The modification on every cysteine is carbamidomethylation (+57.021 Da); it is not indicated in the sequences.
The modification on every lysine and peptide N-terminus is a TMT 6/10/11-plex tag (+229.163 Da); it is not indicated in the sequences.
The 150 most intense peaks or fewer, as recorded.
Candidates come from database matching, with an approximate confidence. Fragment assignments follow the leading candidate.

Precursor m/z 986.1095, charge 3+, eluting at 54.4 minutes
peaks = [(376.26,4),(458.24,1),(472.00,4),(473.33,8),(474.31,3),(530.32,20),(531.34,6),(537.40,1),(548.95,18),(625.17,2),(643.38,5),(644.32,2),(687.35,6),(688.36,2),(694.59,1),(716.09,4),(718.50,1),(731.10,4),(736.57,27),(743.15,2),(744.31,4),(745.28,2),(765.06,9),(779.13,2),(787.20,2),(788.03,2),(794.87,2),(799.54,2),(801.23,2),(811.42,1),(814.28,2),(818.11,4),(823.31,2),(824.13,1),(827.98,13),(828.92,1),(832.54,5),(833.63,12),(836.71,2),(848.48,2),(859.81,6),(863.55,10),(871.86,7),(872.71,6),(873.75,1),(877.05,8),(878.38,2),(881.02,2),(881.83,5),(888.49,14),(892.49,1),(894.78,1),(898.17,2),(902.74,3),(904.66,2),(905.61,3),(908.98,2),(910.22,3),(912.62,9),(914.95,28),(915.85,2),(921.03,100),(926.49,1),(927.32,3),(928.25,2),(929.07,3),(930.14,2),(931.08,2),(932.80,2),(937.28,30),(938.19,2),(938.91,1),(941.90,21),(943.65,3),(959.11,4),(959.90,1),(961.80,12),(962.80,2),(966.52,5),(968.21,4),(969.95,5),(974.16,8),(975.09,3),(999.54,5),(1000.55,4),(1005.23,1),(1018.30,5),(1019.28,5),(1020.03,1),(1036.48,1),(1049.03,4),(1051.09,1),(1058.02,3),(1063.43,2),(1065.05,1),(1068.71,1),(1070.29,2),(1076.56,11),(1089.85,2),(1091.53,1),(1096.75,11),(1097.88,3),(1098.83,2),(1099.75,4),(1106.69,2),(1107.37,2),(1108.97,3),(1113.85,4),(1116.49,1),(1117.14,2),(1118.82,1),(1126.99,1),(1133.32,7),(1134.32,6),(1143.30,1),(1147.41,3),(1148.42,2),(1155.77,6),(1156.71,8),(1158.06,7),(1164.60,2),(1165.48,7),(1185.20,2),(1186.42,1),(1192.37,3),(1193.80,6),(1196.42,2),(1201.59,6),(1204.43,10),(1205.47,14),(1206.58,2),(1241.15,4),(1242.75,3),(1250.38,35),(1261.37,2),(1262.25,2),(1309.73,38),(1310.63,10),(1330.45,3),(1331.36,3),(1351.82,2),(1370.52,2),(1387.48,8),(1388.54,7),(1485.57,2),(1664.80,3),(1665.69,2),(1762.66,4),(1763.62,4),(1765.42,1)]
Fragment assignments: 376.26 y1+; 473.33 y2+; 530.32 y3+; 643.38 y4+; 999.54 y8+; 1096.75 y9+; 548.95 y9++; 736.57 y12++; 765.06 y13++; 877.05 y15++; 912.62 y16++; 969.95 y17++; 1018.30 b7+; 1133.32 b8+; 1204.43 b9+; 687.35 y12-H3PO4++; 716.09 y13-H3PO4++; 799.54 y14-H3PO4++; 827.98 y15-H3PO4++; 863.55 y16-H3PO4++; 921.03 y17-H3PO4++; 1330.45 b11-H3PO4+; 1387.48 b12-H3PO4+; 1762.66 b15-H3PO4+; 881.83 b15-H3PO4++; 1058.02 b19-H3PO4++; 1205.47 b21-H2O++ or b21-NH3++; 531.34 y3+ isotope; 644.32 y4+ isotope; 1097.88 y9+ isotope; 1134.32 b8+ isotope; 1331.36 b11-H3PO4+ isotope; 1388.54 b12-H3PO4+ isotope; 1763.62 b15-H3PO4+ isotope
Best hit: DEEQSEADAGS[Phospho]GPPT[Phospho]PGPTTLGPK 0.98
Mods: phosphorylation on S11 and phosphorylation on T15; Elemental formula: C113[13C]8H194N28[15N]2O51P2; Monoisotopic mass: 2955.3194 Da; Precursor error: -4.3 ppm; Cleavages seen: 11 of 23; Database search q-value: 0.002; Source protein: Helicase SRCAP (SRCAP, Q6ZRS2); Location: 558-581; Organism: Homo sapiens; Stretches of unproven order: D1-A7, G10-S11, P13-T15, G17-T20

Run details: Source species: Homo sapiens. The digesting enzyme was trypsin. For these measurements the instrument was Orbitrap Fusion Lumos and fragmentation was done by CID. MS2 resolution: low (0.5 m/z tolerance).